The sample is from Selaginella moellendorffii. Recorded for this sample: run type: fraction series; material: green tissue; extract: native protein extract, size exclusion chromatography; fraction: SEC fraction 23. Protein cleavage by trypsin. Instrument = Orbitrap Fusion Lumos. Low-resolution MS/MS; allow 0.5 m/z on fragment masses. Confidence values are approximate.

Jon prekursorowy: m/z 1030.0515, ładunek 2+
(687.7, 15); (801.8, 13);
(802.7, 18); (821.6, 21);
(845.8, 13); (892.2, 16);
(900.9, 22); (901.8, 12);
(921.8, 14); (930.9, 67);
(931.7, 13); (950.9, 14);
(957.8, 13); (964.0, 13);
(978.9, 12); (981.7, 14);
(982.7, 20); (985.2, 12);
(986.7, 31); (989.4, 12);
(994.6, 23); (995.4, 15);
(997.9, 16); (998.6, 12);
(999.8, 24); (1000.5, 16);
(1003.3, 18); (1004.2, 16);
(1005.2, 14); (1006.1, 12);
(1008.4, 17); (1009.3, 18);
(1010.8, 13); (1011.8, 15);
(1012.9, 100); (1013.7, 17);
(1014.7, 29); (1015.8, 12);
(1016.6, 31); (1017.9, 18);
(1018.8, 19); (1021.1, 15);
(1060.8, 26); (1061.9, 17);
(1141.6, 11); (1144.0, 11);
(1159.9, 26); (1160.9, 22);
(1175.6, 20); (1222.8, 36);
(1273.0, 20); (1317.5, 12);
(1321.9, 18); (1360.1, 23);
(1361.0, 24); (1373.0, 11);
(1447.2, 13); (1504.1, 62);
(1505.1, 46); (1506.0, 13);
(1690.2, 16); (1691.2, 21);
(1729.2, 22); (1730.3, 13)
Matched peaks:
  687.7 y6
  802.7 y7
  1060.8 y9
  1159.9 y10
  1273.0 y11
  1360.1 y12
  1447.2 y13
  1504.1 y14
  1690.2 y16
  845.8 y16++
  930.9 y18++
  900.9 b10
  999.8 b11
  1373.0 b14
  1729.2 b17
  981.7 b11-H2O
  901.8 b10 isotope
  1061.9 y9 isotope
  1160.9 y10 isotope
  1361.0 y12 isotope
  1505.1 y14 isotope
  1730.3 b17 isotope
Ranking: {"AQGLSVGSSLVEEDKIDLAK": "99%"}
Modifications: none | Molecular formula: C88H151N23O33 | Intensity explained: 40% | Backbone bonds with an ion: 11 of 19 | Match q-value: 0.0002 | Precursor neutral mass: 2058.088 Da | Residues whose order the peaks leave open: A1-Q2, G3-L4, S5-V6, K15-D17, L18-K20